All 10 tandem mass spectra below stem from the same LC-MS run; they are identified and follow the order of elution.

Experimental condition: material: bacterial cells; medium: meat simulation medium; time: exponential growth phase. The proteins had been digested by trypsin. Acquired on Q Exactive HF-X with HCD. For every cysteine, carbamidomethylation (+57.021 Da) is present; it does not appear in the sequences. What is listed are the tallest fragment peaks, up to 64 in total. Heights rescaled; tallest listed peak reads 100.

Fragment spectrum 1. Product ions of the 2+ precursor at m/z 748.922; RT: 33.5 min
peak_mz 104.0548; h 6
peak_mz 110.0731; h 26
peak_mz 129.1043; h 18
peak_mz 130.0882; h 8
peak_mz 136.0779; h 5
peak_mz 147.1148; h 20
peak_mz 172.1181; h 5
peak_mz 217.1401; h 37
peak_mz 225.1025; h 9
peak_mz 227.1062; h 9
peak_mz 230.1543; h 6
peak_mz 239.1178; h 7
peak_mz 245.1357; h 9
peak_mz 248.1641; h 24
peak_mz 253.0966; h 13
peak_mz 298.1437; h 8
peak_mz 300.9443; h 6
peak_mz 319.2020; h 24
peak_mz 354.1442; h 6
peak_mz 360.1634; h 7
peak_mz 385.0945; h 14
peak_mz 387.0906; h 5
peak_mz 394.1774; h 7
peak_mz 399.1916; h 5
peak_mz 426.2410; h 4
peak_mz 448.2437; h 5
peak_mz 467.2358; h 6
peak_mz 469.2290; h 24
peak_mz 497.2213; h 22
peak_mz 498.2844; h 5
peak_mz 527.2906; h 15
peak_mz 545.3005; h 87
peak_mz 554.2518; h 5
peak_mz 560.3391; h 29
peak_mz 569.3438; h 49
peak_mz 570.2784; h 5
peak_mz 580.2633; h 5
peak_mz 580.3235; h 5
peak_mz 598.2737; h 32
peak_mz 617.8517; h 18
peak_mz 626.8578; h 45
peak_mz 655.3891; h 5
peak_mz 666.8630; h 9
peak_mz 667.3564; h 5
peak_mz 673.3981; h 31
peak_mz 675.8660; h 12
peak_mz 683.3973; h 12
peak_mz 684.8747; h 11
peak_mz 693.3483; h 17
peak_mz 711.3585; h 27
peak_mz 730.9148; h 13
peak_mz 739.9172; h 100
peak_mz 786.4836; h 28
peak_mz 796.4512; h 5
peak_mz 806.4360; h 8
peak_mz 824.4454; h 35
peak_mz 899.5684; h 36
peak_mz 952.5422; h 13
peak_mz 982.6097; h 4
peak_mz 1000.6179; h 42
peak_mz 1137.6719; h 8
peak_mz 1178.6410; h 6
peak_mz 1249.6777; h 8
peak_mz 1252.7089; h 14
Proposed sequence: MIDHTLLKPEATK
Match probability: 99%
Neutral mass: 1495.829 Da
Explained peaks:
mz,ion
147.11,y1+ +K
248.16,y2+ +T
319.20,y3+ +A
448.24,y4+ +E
545.30,y5+ +P
673.40,y6+ +K
786.48,y7+ +L
899.57,y8+ +L
1000.62,y9+ +T
1137.67,y10+ +H
569.34,y10++
1252.71,y11+ +D
626.86,y11++
683.40,y12++ +I
245.14,b2+ +MI
360.16,b3+ +D
497.22,b4+ +H
598.27,b5+ +T
711.36,b6+ +L
824.45,b7+ +L
952.54,b8+ +K
1178.64,b10+ +PE
1249.68,b11+ +A
675.87,b12++ +T
129.10,y1-H2O+
130.09,y1-NH3+
230.15,y2-H2O+
527.29,y5-H2O+
655.39,y6-H2O+
982.61,y9-H2O+
560.34,y10-H2O++
617.85,y11-H2O++
580.26,b5-H2O+
693.35,b6-H2O+
806.44,b7-H2O+
666.86,b12-H2O++
667.36,b12-NH3++
217.14,a2+
469.23,a4+
570.28,a5+
796.45,a7+
739.92,prec-H2O++
225.10,int. DH-CO
227.11,int. PE
239.12,int. HT
253.10,int. DH
298.14,int. PEA
354.14,int. DHT
399.19,int. PEAT
426.24,int. KPEA
104.05,imm(M)
110.07,imm(H)

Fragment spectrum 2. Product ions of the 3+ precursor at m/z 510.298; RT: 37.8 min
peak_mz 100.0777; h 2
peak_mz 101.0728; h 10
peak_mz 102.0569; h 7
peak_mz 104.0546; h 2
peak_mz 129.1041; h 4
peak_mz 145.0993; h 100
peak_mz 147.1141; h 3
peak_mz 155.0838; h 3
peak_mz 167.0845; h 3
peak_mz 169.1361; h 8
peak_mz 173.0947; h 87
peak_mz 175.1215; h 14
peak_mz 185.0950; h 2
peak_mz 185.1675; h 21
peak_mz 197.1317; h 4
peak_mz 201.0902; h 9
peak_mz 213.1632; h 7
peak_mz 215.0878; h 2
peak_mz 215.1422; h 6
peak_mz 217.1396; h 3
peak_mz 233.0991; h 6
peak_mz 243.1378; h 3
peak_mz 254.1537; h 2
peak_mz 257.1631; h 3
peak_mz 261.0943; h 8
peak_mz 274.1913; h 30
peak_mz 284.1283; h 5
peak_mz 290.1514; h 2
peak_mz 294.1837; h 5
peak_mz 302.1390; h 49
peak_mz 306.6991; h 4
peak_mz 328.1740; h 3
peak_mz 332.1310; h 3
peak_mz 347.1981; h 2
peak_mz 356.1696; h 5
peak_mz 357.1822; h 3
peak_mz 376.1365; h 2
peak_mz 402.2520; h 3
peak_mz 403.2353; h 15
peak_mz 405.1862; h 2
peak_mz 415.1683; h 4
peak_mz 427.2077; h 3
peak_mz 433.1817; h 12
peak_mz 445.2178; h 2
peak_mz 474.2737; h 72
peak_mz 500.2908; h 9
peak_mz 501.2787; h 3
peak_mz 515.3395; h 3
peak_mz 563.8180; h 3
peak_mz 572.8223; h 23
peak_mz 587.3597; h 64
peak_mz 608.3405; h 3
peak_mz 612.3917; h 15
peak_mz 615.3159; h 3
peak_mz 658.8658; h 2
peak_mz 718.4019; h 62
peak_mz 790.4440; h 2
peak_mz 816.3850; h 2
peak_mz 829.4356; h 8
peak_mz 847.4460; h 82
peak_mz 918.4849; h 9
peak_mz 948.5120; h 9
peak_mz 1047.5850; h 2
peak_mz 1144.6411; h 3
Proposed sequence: LVTAPVGTSLKDAEK
Match probability: 90%
Neutral mass: 1527.872 Da
Explained peaks:
mz,ion
147.11,y1+ +K
347.20,y3+ +AE
790.44,y7+
948.51,y9+ +GT
1047.59,y10+ +V
1144.64,y11+ +P
572.82,y11++
608.34,y12++ +A
658.87,y13++ +T
213.16,b2+ +LV
129.10,y1-H2O+
563.82,y11-H2O++
185.17,a2+
102.06,imm(E)
Another precursor seems to contribute: TAEMIAEVR [z=2] - b2+ 173.09, y1+ 175.12, y2+ 274.19, b3+ 302.14, y3+ 403.24, b4+ 433.18, y4+ 474.27, y5+ 587.36, y6+ 718.40, y7+ 847.45, y8+ 918.48

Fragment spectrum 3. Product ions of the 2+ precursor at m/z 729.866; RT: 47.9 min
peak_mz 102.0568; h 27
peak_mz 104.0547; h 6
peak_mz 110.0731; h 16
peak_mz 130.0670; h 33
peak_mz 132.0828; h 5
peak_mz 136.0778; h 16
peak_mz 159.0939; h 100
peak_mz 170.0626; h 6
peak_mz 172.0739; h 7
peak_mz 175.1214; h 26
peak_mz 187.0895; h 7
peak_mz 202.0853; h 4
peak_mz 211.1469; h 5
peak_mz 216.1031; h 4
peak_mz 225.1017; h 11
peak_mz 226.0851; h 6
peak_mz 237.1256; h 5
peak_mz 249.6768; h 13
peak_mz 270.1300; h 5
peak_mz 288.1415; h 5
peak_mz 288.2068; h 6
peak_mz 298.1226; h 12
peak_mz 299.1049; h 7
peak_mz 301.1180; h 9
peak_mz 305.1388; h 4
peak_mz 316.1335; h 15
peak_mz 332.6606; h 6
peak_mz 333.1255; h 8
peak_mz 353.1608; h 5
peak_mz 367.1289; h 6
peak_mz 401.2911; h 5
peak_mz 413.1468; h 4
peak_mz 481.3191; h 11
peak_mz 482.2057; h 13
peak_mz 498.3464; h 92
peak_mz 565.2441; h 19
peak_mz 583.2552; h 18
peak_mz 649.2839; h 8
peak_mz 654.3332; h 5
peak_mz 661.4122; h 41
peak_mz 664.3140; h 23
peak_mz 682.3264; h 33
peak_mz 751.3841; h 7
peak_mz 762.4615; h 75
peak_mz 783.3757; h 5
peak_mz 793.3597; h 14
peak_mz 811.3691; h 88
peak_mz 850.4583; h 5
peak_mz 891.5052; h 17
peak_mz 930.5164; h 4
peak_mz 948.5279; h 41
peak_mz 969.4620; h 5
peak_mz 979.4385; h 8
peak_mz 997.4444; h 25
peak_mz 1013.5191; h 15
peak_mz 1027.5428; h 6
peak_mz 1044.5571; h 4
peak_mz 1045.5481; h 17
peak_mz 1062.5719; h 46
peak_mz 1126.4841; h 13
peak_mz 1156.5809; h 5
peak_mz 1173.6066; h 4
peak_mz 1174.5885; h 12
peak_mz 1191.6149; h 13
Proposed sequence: NSMIYVYNEGLR
Match probability: 90%
Neutral mass: 1457.717 Da
Explained peaks:
mz,ion
175.12,y1+ +R
288.21,y2+ +L
751.38,y6+
850.46,y7+ +V
1013.52,y8+ +Y
202.09,b2+ +NS
333.13,b3+ +M
102.06,imm(E)
104.05,imm(M)
136.08,imm(Y)
Another precursor seems to contribute: HSQETVEWENGETYPLIR [z=3] - b2+ 225.10, b3+ 353.16, y3+ 401.29, b4+ 482.21, y4+ 498.35, b5+ 583.26, y5+ 661.41, b6+ 682.33, y6+ 762.46, b7+ 811.37, y7+ 891.51, y8+ 948.53, b8+ 997.44, y9+ 1062.57, y10+ 1191.61

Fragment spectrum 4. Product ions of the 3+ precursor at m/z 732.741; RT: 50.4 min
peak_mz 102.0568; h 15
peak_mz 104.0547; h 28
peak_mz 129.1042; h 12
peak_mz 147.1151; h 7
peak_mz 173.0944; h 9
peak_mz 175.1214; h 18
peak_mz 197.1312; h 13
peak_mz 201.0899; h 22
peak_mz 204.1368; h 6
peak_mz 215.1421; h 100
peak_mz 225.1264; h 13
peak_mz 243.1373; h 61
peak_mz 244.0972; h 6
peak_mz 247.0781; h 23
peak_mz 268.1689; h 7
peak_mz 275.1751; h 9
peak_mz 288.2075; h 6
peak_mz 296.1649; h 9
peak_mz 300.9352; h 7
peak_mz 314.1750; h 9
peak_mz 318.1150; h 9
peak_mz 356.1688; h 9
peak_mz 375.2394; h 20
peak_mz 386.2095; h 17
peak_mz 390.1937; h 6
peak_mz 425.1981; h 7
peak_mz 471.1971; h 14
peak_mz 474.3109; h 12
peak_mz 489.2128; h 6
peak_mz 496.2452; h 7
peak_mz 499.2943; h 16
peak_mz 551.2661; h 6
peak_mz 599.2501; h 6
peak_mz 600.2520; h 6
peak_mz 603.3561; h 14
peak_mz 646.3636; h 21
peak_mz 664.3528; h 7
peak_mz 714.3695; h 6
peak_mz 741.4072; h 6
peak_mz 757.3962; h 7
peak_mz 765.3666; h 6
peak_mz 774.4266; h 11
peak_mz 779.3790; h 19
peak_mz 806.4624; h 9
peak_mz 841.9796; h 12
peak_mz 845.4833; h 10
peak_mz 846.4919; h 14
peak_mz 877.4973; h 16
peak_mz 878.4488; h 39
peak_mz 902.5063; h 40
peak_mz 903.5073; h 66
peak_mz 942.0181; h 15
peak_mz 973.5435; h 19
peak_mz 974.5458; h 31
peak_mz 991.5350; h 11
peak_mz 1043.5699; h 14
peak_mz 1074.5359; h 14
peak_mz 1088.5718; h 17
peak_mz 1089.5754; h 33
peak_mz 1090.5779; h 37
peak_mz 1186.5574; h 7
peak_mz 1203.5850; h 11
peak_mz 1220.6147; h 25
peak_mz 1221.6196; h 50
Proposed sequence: EAIEAAIQQAKPNDVVMIAGK
Match probability: 90%
Neutral mass: 2195.201 Da
Explained peaks:
mz,ion
147.12,y1+ +K
204.14,y2+ +G
275.18,y3+ +A
1043.57,y10+
806.46,y15++
841.98,y16++ +A
877.50,y17++ +A
942.02,y18++ +E
201.09,b2+ +EA
314.18,b3+ +I
129.10,y1-H2O+
741.41,y14-NH3++
296.16,b3-H2O+
496.25,b5-H2O+
102.06,a1+
173.09,a2+
104.05,imm(M)
Another precursor seems to contribute: EIMDAGIEEVSIR [z=2] - y1+ 175.12, b2+ 243.14, y2+ 288.21, y3+ 375.24, y4+ 474.31, y5+ 603.36, y7+ 845.48, y8+ 902.51, y9+ 973.54, y10+ 1088.57

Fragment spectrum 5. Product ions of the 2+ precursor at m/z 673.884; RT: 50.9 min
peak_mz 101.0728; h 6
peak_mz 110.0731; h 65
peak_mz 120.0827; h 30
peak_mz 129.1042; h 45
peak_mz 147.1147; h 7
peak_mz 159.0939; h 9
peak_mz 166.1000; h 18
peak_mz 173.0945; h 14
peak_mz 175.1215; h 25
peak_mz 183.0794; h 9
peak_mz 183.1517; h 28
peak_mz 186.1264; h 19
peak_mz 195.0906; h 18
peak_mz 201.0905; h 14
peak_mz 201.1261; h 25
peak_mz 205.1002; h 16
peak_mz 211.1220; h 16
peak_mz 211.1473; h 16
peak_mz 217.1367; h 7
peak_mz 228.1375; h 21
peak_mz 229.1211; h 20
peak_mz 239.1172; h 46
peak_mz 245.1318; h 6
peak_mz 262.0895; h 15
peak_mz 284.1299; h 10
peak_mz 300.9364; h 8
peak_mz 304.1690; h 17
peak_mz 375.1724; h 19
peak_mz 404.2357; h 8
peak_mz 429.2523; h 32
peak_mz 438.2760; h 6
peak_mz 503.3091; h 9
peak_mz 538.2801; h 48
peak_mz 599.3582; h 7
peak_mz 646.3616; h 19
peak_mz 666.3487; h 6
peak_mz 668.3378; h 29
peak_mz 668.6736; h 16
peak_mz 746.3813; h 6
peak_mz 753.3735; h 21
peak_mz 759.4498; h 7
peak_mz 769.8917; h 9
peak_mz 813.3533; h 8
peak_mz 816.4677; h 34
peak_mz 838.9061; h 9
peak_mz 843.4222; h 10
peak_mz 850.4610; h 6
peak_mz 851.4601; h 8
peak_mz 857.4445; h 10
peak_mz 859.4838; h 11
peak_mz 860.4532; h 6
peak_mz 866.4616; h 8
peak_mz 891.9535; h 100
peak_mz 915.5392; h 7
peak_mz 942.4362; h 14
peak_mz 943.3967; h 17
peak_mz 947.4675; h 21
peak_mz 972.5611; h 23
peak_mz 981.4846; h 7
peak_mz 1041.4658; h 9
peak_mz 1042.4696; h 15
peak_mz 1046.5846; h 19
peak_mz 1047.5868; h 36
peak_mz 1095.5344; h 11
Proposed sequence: GGLFGVGIGQSVQK
Match probability: 90%
Neutral mass: 1345.753 Da
Explained peaks:
mz,ion
147.11,y1+ +K
646.36,y6+
759.45,y7+ +I
816.47,y8+ +G
915.54,y9+ +V
972.56,y10+ +G
228.14,b3+ +GGL
129.10,y1-H2O+
101.07,imm(Q)
120.08,imm(F)

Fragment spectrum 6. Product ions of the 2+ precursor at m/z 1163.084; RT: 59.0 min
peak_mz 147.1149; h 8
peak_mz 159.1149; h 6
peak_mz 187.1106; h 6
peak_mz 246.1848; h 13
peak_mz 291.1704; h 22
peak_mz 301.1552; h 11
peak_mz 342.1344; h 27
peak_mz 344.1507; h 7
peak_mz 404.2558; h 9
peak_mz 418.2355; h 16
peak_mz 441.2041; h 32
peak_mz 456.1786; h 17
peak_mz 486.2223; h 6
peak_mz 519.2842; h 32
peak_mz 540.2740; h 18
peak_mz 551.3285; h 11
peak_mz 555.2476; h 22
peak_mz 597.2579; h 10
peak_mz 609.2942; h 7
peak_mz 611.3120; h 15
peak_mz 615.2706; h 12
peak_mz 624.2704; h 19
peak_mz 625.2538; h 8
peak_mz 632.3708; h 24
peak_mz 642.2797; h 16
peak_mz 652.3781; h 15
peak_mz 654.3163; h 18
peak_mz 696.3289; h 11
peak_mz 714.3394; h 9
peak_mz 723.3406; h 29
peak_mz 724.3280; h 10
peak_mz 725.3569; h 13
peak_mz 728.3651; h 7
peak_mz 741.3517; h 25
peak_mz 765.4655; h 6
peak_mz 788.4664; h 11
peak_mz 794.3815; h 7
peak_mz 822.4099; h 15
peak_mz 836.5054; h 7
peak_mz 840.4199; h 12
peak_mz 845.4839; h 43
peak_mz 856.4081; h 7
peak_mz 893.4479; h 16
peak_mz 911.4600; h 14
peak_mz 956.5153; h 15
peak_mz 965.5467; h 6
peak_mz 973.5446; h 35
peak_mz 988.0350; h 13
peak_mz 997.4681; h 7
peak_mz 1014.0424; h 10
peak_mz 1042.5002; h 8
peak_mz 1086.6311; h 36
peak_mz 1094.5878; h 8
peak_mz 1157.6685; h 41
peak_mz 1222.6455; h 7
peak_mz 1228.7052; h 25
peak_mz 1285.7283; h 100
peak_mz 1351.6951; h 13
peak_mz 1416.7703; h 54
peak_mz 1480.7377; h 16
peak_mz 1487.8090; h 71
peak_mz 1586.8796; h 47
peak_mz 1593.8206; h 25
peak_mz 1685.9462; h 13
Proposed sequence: VEDSTTVLEEQEEALTFIGSK
Match probability: 90%
Neutral mass: 2324.153 Da
Explained peaks:
mz,ion
147.11,y1+ +K
291.17,y3+ +GS
404.26,y4+ +I
551.33,y5+ +F
652.38,y6+ +T
765.47,y7+ +L
836.51,y8+ +A
965.55,y9+ +E
1094.59,y10+ +E
1222.65,y11+ +Q
1351.70,y12+ +E
1480.74,y13+ +E
1593.82,y14+ +L
344.15,b3+ +VED
615.27,b6-H2O+
714.34,b7-H2O+

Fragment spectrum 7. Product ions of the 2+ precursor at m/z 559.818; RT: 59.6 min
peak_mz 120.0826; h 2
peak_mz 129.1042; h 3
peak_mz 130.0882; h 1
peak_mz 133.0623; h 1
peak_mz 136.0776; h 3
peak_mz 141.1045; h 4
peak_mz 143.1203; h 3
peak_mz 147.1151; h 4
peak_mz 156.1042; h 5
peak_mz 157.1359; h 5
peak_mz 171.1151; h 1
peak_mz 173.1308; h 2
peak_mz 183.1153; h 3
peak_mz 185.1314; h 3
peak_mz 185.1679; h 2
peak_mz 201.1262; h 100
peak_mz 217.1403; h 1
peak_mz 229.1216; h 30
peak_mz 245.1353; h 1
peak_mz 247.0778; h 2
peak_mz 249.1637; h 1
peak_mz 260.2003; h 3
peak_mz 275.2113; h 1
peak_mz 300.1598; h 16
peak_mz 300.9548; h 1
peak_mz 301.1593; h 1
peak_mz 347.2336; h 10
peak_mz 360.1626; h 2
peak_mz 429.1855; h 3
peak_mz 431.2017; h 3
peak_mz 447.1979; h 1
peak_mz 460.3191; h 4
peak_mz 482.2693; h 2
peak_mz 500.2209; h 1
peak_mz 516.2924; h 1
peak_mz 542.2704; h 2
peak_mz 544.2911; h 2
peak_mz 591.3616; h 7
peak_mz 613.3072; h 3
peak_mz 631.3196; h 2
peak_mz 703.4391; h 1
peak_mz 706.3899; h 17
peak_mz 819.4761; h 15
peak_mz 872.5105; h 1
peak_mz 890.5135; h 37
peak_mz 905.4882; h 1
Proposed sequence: DIALDMLSLK
Match probability: 99%
Neutral mass: 1117.621 Da
Explained peaks:
mz,ion
147.12,y1+ +K
260.20,y2+ +L
347.23,y3+ +S
460.32,y4+ +L
591.36,y5+ +M
706.39,y6+ +D
819.48,y7+ +L
890.51,y8+ +A
229.12,b2+ +DI
300.16,b3+ +A
129.10,y1-H2O+
130.09,y1-NH3+
872.51,y8-H2O+
201.13,a2+
157.14,int. IA-CO
185.13,int. IA
217.14,int. ML-CO
245.14,int. ML
247.08,int. DM
360.16,int. LDM
431.20,int. ALDM
447.20,int. DMLS

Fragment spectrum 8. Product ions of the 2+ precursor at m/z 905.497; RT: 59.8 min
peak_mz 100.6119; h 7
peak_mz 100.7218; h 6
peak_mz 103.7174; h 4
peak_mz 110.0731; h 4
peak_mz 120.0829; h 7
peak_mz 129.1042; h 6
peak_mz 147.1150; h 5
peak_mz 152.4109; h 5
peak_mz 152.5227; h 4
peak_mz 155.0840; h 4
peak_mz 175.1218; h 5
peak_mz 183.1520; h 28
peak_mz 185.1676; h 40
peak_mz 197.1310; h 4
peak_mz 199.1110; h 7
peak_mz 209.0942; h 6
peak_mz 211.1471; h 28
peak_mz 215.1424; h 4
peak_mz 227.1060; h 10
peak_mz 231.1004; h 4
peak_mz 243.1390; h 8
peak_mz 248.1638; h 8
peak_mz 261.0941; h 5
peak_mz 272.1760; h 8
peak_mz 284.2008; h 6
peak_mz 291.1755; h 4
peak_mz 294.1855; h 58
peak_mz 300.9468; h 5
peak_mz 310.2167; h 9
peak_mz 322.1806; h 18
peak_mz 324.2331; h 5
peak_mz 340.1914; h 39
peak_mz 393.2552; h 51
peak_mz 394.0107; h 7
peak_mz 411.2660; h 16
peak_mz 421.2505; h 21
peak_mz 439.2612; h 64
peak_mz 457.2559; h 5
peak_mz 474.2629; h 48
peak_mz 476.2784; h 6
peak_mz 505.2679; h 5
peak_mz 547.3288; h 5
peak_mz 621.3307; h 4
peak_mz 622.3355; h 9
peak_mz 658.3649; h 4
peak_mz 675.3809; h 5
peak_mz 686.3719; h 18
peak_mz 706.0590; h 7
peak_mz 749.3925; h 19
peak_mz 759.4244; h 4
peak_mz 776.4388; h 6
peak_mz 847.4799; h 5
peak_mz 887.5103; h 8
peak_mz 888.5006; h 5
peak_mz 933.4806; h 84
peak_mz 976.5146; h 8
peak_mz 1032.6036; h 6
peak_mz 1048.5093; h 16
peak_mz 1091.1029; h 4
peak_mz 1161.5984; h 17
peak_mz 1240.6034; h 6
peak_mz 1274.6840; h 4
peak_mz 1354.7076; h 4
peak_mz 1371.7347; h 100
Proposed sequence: EPLVPILDPSPFTQEK
Match probability: 99%
Neutral mass: 1808.979 Da
Explained peaks:
mz,ion
147.12,y1+ +K
505.27,y4+ +TQE
749.39,y6+ +PF
933.48,y8+ +PS
1048.51,y9+ +D
1161.60,y10+ +L
1274.68,y11+ +I
1371.73,y12+ +P
686.37,y12++
227.11,b2+ +EP
340.19,b3+ +L
439.26,b4+ +V
129.10,y1-H2O+
1354.71,y12-NH3+
209.09,b2-H2O+
322.18,b3-H2O+
421.25,b4-H2O+
199.11,a2+
411.27,a4+
183.15,int. PL-CO
197.13,int. VP
211.15,int. PL
310.22,int. PLV
324.23,int. PIL
120.08,imm(F)

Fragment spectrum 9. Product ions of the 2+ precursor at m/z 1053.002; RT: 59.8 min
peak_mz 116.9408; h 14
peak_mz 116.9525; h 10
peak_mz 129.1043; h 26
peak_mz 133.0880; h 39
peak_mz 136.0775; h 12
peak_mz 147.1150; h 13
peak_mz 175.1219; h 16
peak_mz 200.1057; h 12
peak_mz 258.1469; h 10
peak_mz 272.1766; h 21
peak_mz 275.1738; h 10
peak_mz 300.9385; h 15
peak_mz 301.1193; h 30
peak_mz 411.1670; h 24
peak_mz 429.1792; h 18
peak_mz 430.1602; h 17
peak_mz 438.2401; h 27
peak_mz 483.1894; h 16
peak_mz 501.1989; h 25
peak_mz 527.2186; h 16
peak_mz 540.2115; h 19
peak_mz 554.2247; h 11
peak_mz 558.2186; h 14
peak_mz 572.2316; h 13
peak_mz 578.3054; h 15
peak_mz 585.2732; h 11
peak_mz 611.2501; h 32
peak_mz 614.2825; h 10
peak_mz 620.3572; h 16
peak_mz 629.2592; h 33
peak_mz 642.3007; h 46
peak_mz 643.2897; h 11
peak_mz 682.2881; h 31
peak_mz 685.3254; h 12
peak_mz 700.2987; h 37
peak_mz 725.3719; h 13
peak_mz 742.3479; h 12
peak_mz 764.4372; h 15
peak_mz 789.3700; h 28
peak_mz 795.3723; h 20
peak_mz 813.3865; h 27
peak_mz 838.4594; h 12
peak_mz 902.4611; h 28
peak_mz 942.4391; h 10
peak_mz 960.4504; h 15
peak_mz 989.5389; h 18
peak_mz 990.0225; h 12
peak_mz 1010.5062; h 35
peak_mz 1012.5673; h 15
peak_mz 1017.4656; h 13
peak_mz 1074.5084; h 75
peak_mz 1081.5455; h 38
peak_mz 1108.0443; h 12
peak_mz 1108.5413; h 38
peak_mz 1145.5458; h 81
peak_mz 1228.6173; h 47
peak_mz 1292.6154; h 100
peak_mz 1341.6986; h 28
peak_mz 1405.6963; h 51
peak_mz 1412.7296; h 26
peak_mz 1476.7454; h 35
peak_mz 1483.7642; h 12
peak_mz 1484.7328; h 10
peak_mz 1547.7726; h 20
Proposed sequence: GAAGGDEAALFAGDLFGM[Oxidation]YQK
Match probability: 99%
Neutral mass: 2103.989 Da
Explained peaks:
mz,ion
147.12,y1+ +K
275.17,y2+ +Q
438.24,y3+ +Y
585.27,y4+ +M[Oxidation]
642.30,y5+ +G
789.37,y6+ +F
902.46,y7+ +L
1074.51,y9+ +GD
1145.55,y10+ +A
1292.62,y11+ +F
1405.70,y12+ +L
1476.75,y13+ +A
1547.77,y14+ +A
200.11,b3+ +GAA
429.18,b6+ +GGD
558.22,b7+ +E
629.26,b8+ +A
700.30,b9+ +A
813.39,b10+ +L
960.45,b11+ +F
129.10,y1-H2O+
258.15,y2-NH3+
725.37,y6-CH4SO+
838.46,y7-CH4SO+
1010.51,y9-CH4SO+
1081.55,y10-CH4SO+
1228.62,y11-CH4SO+
1341.70,y12-CH4SO+
411.17,b6-H2O+
540.21,b7-H2O+
611.25,b8-H2O+
682.29,b9-H2O+
795.37,b10-H2O+
942.44,b11-H2O+
301.12,int. AGGD
136.08,imm(Y)

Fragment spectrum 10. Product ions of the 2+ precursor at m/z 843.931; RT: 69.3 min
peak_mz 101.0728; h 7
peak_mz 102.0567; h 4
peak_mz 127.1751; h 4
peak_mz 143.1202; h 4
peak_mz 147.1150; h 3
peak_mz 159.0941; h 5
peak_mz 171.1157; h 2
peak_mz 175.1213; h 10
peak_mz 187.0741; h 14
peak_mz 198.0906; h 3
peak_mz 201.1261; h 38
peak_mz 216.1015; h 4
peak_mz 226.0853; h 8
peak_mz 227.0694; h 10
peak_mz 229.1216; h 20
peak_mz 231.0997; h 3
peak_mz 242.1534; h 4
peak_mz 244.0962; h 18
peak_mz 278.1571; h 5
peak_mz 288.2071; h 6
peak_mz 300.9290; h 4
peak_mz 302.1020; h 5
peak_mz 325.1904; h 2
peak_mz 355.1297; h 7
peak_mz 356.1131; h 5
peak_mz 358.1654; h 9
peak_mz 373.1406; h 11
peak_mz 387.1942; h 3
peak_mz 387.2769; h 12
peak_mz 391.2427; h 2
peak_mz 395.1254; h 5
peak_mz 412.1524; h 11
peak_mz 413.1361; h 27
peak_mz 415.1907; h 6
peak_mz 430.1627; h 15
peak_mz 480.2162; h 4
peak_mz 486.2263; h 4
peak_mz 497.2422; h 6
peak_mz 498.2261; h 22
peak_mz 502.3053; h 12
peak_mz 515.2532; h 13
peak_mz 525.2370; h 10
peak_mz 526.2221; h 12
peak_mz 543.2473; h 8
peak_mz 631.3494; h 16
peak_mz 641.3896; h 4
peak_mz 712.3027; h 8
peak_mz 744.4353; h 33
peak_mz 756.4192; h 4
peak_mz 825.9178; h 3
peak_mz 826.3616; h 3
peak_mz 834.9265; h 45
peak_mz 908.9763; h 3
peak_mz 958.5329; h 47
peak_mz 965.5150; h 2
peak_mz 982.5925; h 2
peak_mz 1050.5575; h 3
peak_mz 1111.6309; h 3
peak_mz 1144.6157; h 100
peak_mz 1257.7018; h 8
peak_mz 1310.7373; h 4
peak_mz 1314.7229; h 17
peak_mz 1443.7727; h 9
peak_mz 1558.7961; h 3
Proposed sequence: QDEGIWDVLEDVIR
Match probability: 99%
Neutral mass: 1685.847 Da
Explained peaks:
mz,ion
175.12,y1+ +R
288.21,y2+ +I
387.28,y3+ +V
502.31,y4+ +D
631.35,y5+ +E
744.44,y6+ +L
958.53,y8+ +DV
1144.62,y9+ +W
1257.70,y10+ +I
1314.72,y11+ +G
1443.77,y12+ +E
1558.80,y13+ +D
244.10,b2+ +QD
373.14,b3+ +E
430.16,b4+ +G
543.25,b5+ +I
226.09,b2-H2O+
227.07,b2-NH3+
355.13,b3-H2O+
356.11,b3-NH3+
412.15,b4-H2O+
413.14,b4-NH3+
525.24,b5-H2O+
526.22,b5-NH3+
712.30,b6-NH3+
101.07,a1+
216.10,a2+
515.25,a5+
834.93,prec-H2O++
143.12,int. GI-CO
171.12,int. GI
187.07,int. EG
302.10,int. DEG
358.17,int. LED
415.19,int. DEGI
102.06,imm(E)
159.09,imm(W)